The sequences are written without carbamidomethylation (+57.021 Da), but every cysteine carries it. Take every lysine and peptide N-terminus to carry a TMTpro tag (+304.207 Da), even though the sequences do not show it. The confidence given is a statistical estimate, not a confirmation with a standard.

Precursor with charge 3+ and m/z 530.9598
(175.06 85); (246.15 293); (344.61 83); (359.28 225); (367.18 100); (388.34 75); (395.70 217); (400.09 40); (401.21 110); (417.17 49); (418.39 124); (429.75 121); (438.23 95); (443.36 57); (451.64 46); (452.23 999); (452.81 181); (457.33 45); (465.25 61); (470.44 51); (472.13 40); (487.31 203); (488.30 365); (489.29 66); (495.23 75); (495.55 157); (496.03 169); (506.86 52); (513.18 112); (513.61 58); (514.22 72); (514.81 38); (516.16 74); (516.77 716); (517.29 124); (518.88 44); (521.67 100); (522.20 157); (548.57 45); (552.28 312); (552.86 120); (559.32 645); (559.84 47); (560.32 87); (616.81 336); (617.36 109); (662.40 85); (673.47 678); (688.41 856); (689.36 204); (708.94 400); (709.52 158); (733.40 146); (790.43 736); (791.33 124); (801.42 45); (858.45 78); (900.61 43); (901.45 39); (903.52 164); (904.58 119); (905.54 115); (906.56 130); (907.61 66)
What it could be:
  LDEAGIEAELAR, 99%
Monoisotopic mass: 1589.8585 Da | Precursor mass error: -0.6 ppm | Cleavages seen: 10 of 11 | From protein: Aminopeptidase N (KY5_2782, A0A291Q7N3) | Protein positions: 708-719 | Organism: Streptomyces formicae | Precursor neutral mass: 1589.858 Da | Order not fixed by the main ion series: D2-E3
Identified fragments: 175.06 y1, 246.15 y2, 359.28 y3, 488.30 y4, 559.32 y5, 688.41 y6, 344.61 y6²⁺, 801.42 y7, 401.21 y7²⁺, 858.45 y8, 429.75 y8²⁺, 465.25 y9²⁺, 418.39 b1, 662.40 b3, 733.40 b4, 790.43 b5, 903.52 b6, 452.23 b6²⁺, 516.77 b7²⁺, 552.28 b8²⁺, 616.81 b9²⁺, 673.47 b10²⁺, 708.94 b11²⁺, 443.36 b6-H2O²⁺, 489.29 y4 isotope, 689.36 y6 isotope, 791.33 b5 isotope, 904.58 b6 isotope

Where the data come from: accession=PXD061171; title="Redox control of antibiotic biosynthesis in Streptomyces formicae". Source species: Streptomyces formicae. Experimental condition: material: whole-cell biomass; medium: SFM agar; time: 5 days growth. The peptides come from proteins digested with trypsin. Instrument and fragmentation method: Orbitrap Eclipse, CID. Fragments were measured at unit resolution, so match them within 0.5 m/z.